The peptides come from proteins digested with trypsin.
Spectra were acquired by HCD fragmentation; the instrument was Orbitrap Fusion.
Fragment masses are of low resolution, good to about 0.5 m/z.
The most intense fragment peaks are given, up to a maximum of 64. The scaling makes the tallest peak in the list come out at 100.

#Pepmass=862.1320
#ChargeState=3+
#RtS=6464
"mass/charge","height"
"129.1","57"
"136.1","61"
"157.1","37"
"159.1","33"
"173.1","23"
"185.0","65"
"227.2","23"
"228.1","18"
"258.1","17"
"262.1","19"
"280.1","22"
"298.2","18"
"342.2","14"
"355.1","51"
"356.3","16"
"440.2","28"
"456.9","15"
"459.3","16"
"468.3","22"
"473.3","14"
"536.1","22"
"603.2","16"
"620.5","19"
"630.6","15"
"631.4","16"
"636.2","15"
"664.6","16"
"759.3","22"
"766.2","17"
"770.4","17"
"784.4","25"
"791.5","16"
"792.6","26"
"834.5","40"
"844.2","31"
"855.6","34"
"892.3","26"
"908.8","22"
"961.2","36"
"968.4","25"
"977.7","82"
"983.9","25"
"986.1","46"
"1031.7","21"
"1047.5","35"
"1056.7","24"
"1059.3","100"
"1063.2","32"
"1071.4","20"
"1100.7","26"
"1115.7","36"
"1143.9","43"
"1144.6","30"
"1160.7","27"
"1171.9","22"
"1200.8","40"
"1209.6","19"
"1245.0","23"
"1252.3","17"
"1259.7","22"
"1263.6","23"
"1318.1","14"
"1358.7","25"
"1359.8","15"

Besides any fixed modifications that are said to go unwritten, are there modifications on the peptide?
No modification to report.

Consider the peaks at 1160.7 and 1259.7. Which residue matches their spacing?
Peak-to-peak difference 99.0; matches valine (V), residue mass 99.1.

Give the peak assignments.
262.1	y2
834.5	y8
1047.5	y10
1160.7	y11
1259.7	y12
630.6	y12²⁺
1358.7	y13
892.3	y16²⁺
977.7	y18²⁺
1059.3	y19²⁺
1115.7	y20²⁺
1143.9	y21²⁺
1200.8	y22²⁺
185.0	b2
298.2	b3
355.1	b4
468.3	b5
631.4	b6
129.1	y1-H2O
280.1	b3-H2O
157.1	a2
440.2	a5
603.2	a6
136.1	immonium Y
356.3	b4+i
1359.8	y13+i

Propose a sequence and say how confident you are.
PSIGIYGLDFYVVLGRPGFSIADK
Estimated confidence: near certain, 99%